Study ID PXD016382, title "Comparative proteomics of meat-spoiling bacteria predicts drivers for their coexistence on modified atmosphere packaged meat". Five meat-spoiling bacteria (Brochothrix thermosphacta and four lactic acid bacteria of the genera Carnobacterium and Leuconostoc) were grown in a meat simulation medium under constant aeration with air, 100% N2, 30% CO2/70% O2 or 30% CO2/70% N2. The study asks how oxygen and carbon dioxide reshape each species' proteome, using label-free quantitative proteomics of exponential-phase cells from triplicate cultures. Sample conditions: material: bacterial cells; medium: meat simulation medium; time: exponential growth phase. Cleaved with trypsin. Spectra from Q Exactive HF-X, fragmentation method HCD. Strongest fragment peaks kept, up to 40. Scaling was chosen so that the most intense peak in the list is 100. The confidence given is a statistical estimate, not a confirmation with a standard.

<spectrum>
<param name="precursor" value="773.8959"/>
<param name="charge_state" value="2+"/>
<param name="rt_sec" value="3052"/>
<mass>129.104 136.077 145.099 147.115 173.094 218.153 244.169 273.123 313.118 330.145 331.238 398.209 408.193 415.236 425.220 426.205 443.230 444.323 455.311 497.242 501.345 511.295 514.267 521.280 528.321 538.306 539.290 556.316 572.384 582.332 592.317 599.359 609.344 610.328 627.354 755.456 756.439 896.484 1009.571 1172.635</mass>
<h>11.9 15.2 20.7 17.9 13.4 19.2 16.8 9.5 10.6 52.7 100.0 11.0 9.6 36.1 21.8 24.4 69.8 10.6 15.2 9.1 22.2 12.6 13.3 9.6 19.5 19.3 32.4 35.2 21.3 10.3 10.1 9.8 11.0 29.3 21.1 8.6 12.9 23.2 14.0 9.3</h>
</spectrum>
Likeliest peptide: TAN(deam)SYLSSEIYGLK
Confidence: 0.85
Mods: deamidation on N3
Calculated mass: 1545.7563 Da
Precursor mass error: +13.6 ppm
Observed mass: 1545.777 Da
Interpreted peaks: 896.48 -> y8 | 145.10 -> a2 | 147.12 -> y1 | 136.08 -> imm(Y) | 1009.57 -> y9 | 173.09 -> b2 | 129.10 -> y1-H2O | 1172.64 -> y10